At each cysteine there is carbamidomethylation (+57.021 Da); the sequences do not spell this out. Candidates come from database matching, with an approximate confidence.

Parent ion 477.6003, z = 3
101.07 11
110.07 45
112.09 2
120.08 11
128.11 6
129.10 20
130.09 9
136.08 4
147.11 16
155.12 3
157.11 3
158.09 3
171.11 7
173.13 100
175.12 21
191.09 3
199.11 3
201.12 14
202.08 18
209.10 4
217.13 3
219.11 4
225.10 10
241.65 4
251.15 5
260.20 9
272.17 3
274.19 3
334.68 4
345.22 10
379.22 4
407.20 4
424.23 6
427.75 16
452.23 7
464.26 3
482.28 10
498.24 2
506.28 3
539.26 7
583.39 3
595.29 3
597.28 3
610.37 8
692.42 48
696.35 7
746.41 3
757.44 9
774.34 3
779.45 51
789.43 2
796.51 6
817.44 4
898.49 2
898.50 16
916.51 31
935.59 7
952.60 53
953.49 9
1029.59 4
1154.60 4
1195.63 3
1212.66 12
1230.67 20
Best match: TVSNLHSPLHAVR - very high
Modified residues: none; Formula: C62H103N21O18; Theoretical neutral mass: 1429.7790 Da; Explained intensity: 61%; Backbone bonds with an ion: 9 of 12
Fragment matches:
101.07 11 ?
110.07 45 imm H
112.09 2 imm R-NH3
120.08 11 ?
128.11 6 ?
129.10 20 ?
130.09 9 ?
136.08 4 ?
147.11 16 ?
155.12 3 ?
157.11 3 y1-H2O
158.09 3 y1-NH3
171.11 7 internal AV
173.13 100 a2
175.12 21 y1
191.09 3 ?
199.11 3 ?
201.12 14 b2
202.08 18 internal SN
209.10 4 internal HA
217.13 3 ?
219.11 4 ?
225.10 10 internal HS
241.65 4 y4(2+)
251.15 5 internal LH
260.20 9 ?
272.17 3 ?
274.19 3 y2
334.68 4 ?
345.22 10 y3
379.22 4 ?
407.20 4 ?
424.23 6 ?
427.75 16 ?
452.23 7 internal SNLH
464.26 3 ?
482.28 10 y4
498.24 2 ?
506.28 3 ?
539.26 7 ?
583.39 3 ?
595.29 3 ?
597.28 3 ?
610.37 8 ?
692.42 48 y6
696.35 7 ?
746.41 3 ?
757.44 9 ?
774.34 3 ?
779.45 51 y7
789.43 2 ?
796.51 6 ?
817.44 4 ?
898.49 2 ?
898.50 16 y8-H2O
916.51 31 y8
935.59 7 ?
952.60 53 ?
953.49 9 ?
1029.59 4 y9
1154.60 4 ?
1195.63 3 ?
1212.66 12 y11-H2O
1230.67 20 y11

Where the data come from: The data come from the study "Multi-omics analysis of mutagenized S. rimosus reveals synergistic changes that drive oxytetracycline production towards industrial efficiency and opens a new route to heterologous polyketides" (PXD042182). organism=Streptomyces rimosus subsp. rimosus. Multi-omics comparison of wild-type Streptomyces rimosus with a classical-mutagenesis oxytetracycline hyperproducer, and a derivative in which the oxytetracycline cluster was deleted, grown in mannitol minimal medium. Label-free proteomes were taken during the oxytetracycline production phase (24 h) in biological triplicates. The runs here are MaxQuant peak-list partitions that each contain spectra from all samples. Conditions of this sample: material: cells. The digesting enzyme was trypsin. MS used: Q Exactive HF. Note that fragments of known charge are reported as if singly charged.